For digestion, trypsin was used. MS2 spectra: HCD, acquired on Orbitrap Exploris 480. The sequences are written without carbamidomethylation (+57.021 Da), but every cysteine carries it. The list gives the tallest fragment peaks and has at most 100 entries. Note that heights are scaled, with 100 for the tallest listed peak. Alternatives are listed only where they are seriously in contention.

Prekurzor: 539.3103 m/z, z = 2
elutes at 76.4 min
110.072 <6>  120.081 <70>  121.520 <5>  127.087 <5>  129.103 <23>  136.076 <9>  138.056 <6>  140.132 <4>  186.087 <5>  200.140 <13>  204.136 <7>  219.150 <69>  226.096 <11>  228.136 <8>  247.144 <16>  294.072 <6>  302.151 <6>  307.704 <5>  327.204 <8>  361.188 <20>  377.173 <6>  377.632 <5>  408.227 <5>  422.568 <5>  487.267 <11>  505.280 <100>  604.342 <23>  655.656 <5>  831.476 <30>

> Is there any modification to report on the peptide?
Modifications to report: none.

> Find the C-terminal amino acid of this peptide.
Lysine (K)

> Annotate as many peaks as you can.
  120.081 immonium F
  129.103 y1-H2O+
  200.140 internal NI-CO
  204.136 y2+
  219.150 a2+
  228.136 internal NI
  247.144 b2+
  302.151 internal PGF
  327.204 internal VNI
  361.188 b3+
  408.227 y4+
  505.280 y5+
  604.342 y6+
  831.476 y8+

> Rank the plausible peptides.
FVNIVPGFGK (very high)

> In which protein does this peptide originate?
Ubiquitin-like FUBI-ribosomal protein eS30 fusion protein (FAU, A0A6J0SE60, Pogona vitticeps), residues 172 to 181.